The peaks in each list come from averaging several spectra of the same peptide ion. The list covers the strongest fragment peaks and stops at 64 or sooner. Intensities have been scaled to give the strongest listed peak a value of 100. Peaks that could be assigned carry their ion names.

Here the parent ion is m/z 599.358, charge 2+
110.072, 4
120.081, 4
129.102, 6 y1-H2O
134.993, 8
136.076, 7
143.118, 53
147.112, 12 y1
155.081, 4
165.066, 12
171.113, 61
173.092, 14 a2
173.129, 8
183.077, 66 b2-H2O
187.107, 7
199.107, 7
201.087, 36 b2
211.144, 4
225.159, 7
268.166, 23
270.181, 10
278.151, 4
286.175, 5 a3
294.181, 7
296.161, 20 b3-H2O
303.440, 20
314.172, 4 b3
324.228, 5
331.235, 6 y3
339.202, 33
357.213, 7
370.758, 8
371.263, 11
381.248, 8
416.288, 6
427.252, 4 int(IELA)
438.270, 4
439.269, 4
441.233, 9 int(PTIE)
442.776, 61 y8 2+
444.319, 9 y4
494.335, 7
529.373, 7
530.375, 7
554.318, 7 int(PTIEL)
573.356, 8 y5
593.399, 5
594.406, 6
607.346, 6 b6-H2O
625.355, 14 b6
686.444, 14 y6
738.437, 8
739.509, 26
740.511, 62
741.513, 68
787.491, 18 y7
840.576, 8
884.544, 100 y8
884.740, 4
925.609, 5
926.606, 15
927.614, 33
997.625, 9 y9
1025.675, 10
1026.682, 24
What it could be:
#1 (+42.01)-ASLPTIELALK [confident]
Formula: C55H96N12O17
Organism: Escherichia coli
Residues the ladder does not order: A1-S2, A9-L10

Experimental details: Sample: Escherichia coli. The spectra were recorded with HCD fragmentation.